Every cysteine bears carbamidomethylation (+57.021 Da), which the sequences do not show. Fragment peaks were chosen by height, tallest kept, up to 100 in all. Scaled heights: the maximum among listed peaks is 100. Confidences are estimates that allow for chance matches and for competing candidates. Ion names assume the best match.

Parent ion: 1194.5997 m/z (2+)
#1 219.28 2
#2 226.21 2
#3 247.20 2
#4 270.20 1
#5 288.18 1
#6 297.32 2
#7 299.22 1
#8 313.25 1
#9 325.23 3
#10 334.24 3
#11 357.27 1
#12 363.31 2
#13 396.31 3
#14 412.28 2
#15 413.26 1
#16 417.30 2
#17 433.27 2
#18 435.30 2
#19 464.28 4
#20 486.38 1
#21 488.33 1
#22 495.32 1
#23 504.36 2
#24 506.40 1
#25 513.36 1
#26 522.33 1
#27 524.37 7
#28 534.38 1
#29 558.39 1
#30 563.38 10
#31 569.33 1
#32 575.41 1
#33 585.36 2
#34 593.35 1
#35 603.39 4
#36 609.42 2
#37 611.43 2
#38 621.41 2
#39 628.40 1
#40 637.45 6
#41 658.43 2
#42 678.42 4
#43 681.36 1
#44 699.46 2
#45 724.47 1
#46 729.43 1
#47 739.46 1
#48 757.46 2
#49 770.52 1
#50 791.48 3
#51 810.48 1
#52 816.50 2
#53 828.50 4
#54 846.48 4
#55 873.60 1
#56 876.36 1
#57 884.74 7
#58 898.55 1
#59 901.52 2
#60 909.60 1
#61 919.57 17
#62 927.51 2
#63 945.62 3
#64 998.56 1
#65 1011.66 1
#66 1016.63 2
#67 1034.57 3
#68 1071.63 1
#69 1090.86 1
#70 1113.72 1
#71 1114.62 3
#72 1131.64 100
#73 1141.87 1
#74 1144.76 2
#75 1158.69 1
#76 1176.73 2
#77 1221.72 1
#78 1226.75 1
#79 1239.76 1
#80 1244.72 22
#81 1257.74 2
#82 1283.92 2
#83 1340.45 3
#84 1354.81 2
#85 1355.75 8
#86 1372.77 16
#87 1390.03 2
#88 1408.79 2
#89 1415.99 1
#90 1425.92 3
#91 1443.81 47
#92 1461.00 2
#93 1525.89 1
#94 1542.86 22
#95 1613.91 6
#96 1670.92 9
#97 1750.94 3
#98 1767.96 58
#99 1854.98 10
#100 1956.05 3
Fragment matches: b2 (247.20), y3 (363.31), y4 (464.28), y5 (563.38), b6-H2O (603.39), b6 (621.41), y6 (678.42), y7 (791.48), b9-H2O (828.50), b9 (846.48), y17++ (884.74), y8-H2O (901.52), y8 (919.57), b10-H2O (927.51), b10 (945.62), b11 (1016.63), y9 (1034.57), y10-NH3 (1114.62), y10 (1131.64), b12 (1144.76), y11 (1244.72), b13 (1257.74), b14 (1354.81), y12-NH3 (1355.75), y12 (1372.77), y13-H2O (1425.92), y13 (1443.81), y14 (1542.86), y15 (1613.91), y16 (1670.92), y17-NH3 (1750.94), y17 (1767.96), y18 (1854.98), y19 (1956.05)
Putative IDs:
1. VFADTSPGAVAQIPDQLDVTGMR (0.99)
Molecular formula: C103H166N28O35S
Precursor error: +2.4 ppm
Cleavages seen: 18 of 22
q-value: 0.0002
Precursor neutral mass: 2387.185 Da
Order not fixed by the main ion series: V1-F2, A3-D4, G21-R23

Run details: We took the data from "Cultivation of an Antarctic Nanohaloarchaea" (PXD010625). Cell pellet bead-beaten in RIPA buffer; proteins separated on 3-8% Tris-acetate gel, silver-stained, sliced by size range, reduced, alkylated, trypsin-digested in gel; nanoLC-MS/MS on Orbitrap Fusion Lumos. Experimental condition: run type: fraction series; organism: Candidatus Nanohaloarchaeum antarcticus with Halorubrum lacusprofundi (enrichment co-culture); material: cells (whole cell protein extract); extract: SDS-PAGE gel slice, in-gel trypsin digest; fraction: gel slice 52-95 kDa. The proteins underwent trypsin digestion. What were the spectra measured on? Orbitrap Fusion Lumos. Expect fragment mass errors of up to 0.5 m/z.